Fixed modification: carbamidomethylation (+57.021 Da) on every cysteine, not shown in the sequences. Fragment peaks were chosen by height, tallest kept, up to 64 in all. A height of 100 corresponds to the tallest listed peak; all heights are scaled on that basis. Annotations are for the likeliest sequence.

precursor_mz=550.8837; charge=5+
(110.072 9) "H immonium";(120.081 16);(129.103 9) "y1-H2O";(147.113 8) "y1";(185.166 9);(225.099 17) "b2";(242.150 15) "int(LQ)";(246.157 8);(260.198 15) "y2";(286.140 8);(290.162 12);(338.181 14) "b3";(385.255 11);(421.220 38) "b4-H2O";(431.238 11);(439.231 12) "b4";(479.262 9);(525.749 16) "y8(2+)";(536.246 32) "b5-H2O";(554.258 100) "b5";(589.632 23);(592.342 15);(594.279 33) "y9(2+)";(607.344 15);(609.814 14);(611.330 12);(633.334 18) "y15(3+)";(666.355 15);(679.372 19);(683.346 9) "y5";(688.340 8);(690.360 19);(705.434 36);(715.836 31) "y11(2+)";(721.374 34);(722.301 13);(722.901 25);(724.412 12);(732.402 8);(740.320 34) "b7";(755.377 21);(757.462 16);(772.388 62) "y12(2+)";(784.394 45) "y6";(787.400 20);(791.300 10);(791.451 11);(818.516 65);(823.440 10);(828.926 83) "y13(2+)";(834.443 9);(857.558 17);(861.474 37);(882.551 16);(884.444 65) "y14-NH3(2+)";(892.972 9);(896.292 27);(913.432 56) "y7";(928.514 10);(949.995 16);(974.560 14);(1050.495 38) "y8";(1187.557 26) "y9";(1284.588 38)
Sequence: HSLTDEGLLQIIKDHHETMYELK
Conf.: high
PTMs: none | Precursor mass error: +2.8 ppm | Bond coverage: 16 of 22 | Protein: Eukaryotic translation initiation factor 3 subunit 5, putative (BN1205_068970, B9PN38) | Location: 80-102 | Species: Toxoplasma gondii | Order taken from the database: H1-S2, E6-G7, L9-Q10, K13-D14, M19-E21

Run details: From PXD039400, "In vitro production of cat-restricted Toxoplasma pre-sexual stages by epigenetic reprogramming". Organisms in this study: Homo sapiens and Toxoplasma gondii RH. The sample: strain: RH AP2XII-1 mAID / AP2XI-2 mAID; material: infected human foreskin fibroblast cells; genotype: AP2XII-1 and AP2XI-2 conditional double knockdown (auxin-inducible degron); treatment: indole-3-acetic acid (AP2 depletion); time: 48 h; medium: DMEM with 10% fetal bovine serum. The peptides result from digestion with trypsin. MS used: Q Exactive HF.